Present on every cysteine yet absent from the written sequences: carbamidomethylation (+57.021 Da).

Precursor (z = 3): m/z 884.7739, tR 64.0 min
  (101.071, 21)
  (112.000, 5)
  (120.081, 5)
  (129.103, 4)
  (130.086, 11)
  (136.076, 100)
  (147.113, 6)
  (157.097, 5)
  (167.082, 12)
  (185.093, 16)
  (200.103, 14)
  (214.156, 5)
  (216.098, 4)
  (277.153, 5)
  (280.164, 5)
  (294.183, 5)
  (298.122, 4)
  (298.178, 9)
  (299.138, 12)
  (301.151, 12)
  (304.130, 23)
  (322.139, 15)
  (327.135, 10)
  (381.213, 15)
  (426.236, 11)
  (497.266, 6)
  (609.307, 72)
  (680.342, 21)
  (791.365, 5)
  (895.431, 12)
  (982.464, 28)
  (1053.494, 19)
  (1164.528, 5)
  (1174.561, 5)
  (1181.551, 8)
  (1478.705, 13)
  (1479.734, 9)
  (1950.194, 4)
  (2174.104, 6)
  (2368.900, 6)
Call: ASYYYLTAQLPSIQASSQAPMSFK (0.90)
Modifications: none
Molecular formula: C121H182N28O37S
Theoretical neutral mass: 2651.2941 Da
Bond coverage: 11 of 23
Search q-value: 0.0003
Protein: DUF2764 family protein (TPE_1504, S6A8K7)
Protein positions: 2-25
Precursor neutral mass: 2651.300 Da
Order not shown by the fragments: A1-Y3, Y4-L10, P11-I13, S17-Q18, P20-M21
Ion assignments: y1 (147.11); y2 (294.18); y3 (381.21); y5 (609.31); y6 (680.34); y8 (895.43); y9 (982.46); y10 (1053.49); y11 (1181.55); y14 (1478.71); b3 (322.14); b10 (1174.56); y1-H2O (129.10); y1-NH3 (130.09); y2-NH3 (277.15); y7-NH3 (791.37); y11-NH3 (1164.53); b3-H2O (304.13); internal PS-CO (157.10); internal PS-H2O (167.08); internal PS (185.09); internal AQ (200.10); internal SQ (216.10); internal LPS-H2O (280.16); internal LPS (298.18); internal YY-CO (299.14); internal TAQ (301.15); internal YY (327.14); internal QLPS (426.24); immonium Q (101.07); immonium F (120.08); immonium Y (136.08)

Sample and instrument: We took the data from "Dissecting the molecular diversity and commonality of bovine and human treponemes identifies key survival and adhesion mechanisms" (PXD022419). Sample details: organism: Treponema pedis; material: cell pellet. The peptides come from proteins digested with trypsin. Instrument for these spectra: Q Exactive.